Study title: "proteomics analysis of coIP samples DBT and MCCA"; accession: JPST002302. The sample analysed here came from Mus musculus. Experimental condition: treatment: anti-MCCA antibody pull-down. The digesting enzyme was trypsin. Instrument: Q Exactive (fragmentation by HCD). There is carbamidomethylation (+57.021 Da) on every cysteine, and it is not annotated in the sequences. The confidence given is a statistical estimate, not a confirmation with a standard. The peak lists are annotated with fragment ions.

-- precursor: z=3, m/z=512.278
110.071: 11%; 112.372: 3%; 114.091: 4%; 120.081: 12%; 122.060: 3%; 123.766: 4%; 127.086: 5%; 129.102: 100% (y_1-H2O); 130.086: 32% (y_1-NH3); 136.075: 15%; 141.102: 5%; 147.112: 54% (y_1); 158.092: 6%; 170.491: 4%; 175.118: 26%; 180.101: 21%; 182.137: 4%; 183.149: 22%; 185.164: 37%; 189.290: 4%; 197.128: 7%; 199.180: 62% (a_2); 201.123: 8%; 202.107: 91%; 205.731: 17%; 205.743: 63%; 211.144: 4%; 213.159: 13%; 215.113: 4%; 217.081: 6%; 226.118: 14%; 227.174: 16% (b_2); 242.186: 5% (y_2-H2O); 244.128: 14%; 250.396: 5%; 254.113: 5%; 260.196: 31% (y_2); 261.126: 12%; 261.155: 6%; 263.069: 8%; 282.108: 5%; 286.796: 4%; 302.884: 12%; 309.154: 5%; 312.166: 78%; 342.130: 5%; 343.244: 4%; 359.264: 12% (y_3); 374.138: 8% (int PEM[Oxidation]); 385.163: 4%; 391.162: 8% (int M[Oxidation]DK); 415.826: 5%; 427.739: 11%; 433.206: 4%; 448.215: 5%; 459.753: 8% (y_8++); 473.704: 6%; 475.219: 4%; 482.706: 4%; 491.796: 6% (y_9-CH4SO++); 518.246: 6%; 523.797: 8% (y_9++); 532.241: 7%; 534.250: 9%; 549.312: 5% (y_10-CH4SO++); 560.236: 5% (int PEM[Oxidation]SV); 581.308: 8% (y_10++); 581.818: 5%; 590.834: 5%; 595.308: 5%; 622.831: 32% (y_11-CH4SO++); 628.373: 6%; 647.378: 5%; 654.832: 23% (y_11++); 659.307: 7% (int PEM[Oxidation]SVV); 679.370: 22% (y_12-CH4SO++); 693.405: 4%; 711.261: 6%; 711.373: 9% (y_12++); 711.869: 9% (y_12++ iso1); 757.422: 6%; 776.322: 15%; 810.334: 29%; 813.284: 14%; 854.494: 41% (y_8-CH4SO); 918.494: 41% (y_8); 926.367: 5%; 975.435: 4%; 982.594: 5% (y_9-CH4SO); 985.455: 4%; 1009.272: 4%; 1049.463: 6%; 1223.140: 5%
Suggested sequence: ILM[Oxidation]DKPEM[Oxidation]SVVLK
Assignment confidence: confident
PTMs: oxidation on M3 and oxidation on M8
Intensity explained: 42%
Cleavages seen: 8 of 12
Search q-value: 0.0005
Source protein: Puromycin-sensitive aminopeptidase (Npepps, Q11011)
Protein positions: 560-572
Organism: Mus musculus
Neutral mass: 1533.812 Da